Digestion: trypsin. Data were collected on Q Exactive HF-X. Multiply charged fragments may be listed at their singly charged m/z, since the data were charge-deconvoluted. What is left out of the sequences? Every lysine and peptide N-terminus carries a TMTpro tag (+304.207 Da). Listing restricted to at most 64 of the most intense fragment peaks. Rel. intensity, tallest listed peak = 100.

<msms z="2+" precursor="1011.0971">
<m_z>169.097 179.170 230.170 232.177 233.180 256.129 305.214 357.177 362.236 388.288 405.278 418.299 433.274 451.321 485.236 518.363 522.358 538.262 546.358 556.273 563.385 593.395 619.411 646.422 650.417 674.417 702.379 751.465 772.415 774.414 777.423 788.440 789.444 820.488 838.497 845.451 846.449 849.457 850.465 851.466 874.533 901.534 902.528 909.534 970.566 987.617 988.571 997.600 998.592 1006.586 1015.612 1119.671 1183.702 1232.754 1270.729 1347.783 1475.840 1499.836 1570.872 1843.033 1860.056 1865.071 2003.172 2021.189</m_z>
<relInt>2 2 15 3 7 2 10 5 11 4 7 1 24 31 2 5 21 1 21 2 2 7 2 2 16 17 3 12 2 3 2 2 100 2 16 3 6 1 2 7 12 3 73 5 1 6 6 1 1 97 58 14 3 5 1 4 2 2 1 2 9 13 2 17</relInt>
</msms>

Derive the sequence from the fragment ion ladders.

For precursor m/z 1011.0971 and charge 2+: neutral mass 2020.180 Da.

y-ion ladder, read starting at the C-terminus, from H2O plus a proton (19.018):
y1 451.321: +432.303 = K(+304.21)
y2 522.358: +71.037 = A
y3 593.395: +71.037 = A
y4 650.417: +57.022 = G
y5 751.465: +101.048 = T
y6 838.497: +87.032 = S
y7 909.534: +71.037 = A
y8 1006.586: +97.052 = P
y9 1119.671: +113.085 = L/I
y10 1232.754: +113.083 = L/I
y11 1347.783: +115.029 = a gap consistent with D
y12 1475.840: +128.057 = Q
How far from the last y ion to MH+? 545.35 = a gap that may be L/I + Q, after taking off the terminal +304.21 (this step gives no order)

Reading the b ions from the N-terminus, with a proton (1.007) as the start:
b1 362.236: +361.229 = G with the terminal +304.21
b2 433.274: +71.038 = A
b3 546.358: +113.084 = L/I
b4 674.417: +128.059 = Q
b5 789.444: +115.027 = a gap consistent with D
b6 902.528: +113.084 = L/I
b7 1015.612: +113.084 = L/I
b9 1183.702: +168.090 = a gap that may be A + P (this step gives no order)
b10 1270.729: +87.027 = S
b? 1499.836: +229.107 = a gap that may be Q + T (this step gives no order)
b? 1570.872: +71.036 = A
Subtracting water and the last b ion from MH+: 432.30 = K(+304.21)

Partial sequence: GALQ<gap 115.027>LLPASTGAAK. Read L as L or I.

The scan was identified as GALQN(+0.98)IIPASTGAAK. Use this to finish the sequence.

N(+0.98) weighs 115.027, for the gap of 115.027.
Its calculated mass is 2020.181 Da, and the precursor gives 2020.180.

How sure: 99%
Matched peaks: 451.321 -> y1, 522.358 -> y2, 593.395 -> y3, 650.417 -> y4, 751.465 -> y5, 838.497 -> y6, 909.534 -> y7, 1006.586 -> y8, 1119.671 -> y9, 1232.754 -> y10, 1347.783 -> y11, 1475.840 -> y12, 362.236 -> b1, 433.274 -> b2, 546.358 -> b3, 674.417 -> b4, 789.444 -> b5, 902.528 -> b6, 1015.612 -> b7, 1183.702 -> b9, 1270.729 -> b10, 1499.836 -> b13, 1570.872 -> b14, 820.488 -> y6-H2O, 988.571 -> y8-H2O, 772.415 -> b5-NH3, 997.600 -> b7-H2O, 998.592 -> b7-NH3, 405.278 -> a2, 518.363 -> a3, 646.422 -> a4, 874.533 -> a6, 987.617 -> a7, 2021.189 -> precursor, 169.097 -> internal-PA, 256.129 -> internal-PAS, 357.177 -> internal-LQN(+0.98), 485.236 -> internal-PASTGA, 305.214 -> whole tag